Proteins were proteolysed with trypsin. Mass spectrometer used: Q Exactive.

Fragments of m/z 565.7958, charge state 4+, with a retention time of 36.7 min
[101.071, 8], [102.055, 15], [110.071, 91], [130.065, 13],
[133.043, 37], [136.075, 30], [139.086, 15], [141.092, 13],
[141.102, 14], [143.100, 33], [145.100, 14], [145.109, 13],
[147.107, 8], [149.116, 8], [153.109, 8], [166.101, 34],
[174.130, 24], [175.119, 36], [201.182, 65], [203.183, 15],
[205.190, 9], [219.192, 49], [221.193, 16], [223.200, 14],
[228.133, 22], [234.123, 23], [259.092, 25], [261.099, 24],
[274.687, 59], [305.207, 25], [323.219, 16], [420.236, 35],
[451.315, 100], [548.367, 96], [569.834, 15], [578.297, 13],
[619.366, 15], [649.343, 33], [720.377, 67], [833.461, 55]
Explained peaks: immonium Q (101.07) | immonium E (102.06) | immonium H (110.07) | immonium C(cam) (133.04) | b(2) (228.13) | y(2)(2+) (274.69) | y(1) (451.32) | y(2) (548.37) | b(6) (578.30) | b(7) (649.34) | b(8) (720.38) | b(9) (833.46)
Best match: VQAHAAAALINFTEDC[Carbamidomethyl]PK[iTRAQ8plex], 0.90
Mods: carbamidomethylation on C16 and an iTRAQ 8-plex tag on K18; Calculated mass: 2259.1625 Da; Error: -3.7 ppm; Explained intensity: 49%; Cleavages seen: 7 of 17; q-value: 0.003; Precursor neutral mass: 2259.154 Da; Order taken from the database: V1-Q2, A3-A6, I10-C16